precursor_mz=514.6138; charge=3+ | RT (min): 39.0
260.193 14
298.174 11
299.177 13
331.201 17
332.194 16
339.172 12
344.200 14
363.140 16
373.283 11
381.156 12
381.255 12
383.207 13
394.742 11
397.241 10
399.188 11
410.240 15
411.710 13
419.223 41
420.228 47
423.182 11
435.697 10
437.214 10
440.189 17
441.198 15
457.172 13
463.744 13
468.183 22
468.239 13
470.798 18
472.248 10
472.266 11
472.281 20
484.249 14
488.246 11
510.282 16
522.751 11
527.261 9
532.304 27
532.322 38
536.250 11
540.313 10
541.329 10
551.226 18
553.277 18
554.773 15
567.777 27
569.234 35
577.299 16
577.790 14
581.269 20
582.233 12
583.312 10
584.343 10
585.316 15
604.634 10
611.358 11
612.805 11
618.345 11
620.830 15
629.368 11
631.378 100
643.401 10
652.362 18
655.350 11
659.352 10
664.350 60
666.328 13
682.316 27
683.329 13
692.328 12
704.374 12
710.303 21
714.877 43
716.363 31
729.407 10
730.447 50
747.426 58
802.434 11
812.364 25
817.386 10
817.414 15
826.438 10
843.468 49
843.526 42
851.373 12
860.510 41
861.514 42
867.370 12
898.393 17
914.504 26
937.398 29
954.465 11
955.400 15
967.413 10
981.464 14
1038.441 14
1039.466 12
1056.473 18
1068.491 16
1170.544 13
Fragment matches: 260.193 y2 | 373.283 y3 | 747.426 y7 | 860.510 y8 | 585.316 y11 2+ | 620.830 y12 2+ | 664.350 y13 2+ | 714.877 y14 2+ | 682.316 b7 | 729.407 y7-H2O | 843.468 y8-NH3 | 655.350 y13-H2O 2+ | 861.514 y8 13C
Peptide call: ITSADGHIESSALLK
Probability correct: 99%
Could also be: none found
Modified residues: none | Formula: C66H112N18O24 | Error: +6.4 ppm | Intensity explained: 21% | Bond coverage: 8 of 14 | Protein: Oxidation resistance protein 1 (OXR1, Q8N573) | Location: 534-548 | Species: Homo sapiens | Neutral mass: 1540.820 Da | Order not fixed by the main ion series: D5-H7, E9-A12, L14-K15

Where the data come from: Sample from Homo sapiens. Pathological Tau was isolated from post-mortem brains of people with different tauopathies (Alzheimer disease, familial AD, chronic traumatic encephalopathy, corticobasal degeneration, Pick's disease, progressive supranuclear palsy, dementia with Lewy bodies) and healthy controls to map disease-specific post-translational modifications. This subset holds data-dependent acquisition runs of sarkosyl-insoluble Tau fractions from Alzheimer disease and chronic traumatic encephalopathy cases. The proteins had been digested by trypsin. Tandem mass spectra were obtained on timsTOF Pro.